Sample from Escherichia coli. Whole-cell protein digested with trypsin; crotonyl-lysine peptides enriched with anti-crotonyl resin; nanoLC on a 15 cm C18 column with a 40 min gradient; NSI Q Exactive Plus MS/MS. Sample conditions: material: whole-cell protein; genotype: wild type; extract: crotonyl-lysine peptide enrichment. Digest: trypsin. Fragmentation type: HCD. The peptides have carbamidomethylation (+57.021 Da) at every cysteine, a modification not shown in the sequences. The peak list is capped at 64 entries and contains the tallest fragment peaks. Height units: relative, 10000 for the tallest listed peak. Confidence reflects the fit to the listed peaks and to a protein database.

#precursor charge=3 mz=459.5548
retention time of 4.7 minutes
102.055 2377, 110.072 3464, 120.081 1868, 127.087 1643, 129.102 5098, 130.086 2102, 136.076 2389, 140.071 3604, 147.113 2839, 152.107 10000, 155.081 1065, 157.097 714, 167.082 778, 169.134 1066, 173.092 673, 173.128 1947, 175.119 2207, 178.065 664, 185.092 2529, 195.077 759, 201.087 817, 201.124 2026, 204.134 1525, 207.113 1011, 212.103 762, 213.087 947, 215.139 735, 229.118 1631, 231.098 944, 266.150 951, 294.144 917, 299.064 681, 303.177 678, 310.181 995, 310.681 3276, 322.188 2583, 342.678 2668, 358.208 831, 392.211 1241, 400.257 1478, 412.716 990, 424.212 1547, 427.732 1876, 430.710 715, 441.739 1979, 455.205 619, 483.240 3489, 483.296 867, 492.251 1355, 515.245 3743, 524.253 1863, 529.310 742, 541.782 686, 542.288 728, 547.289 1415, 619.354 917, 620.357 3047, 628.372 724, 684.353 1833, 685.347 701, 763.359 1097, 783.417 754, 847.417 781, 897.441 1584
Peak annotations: y1 +K (147.11), y2 +G (204.13), y3 +K(cr) (400.26), y4 +M(ox) (547.29), y5 +H (684.35), y5^2 (342.68), y6 +Y (847.42), y6^2 (424.21), y8^2 +EA (524.25), b2 +ET (231.10), y1-18 (129.10), y1-17 (130.09), y4-64 (483.30), y5-64 (620.36), y5-64^2 (310.68), y6-64 (783.42), y6-64^2 (392.21), y8-64^2 (492.25), y8-18^2 (515.25), b2-18 (213.09), a1 (102.06), imm(H) (110.07), imm(Y) (136.08)
Top candidate: ETVEAYHM(ox)K(cr)GK [firm]
PTMs: oxidation on M8 and crotonylation on K9
Calculated monoisotopic mass: 1375.6442 Da
Intensity explained: 44%
Bond coverage: 8 of 10
Protein match: UTP--glucose-1-phosphate uridylyltransferase (galU, P0AEP5)
Residues: 252-262
Neutral mass: 1375.643 Da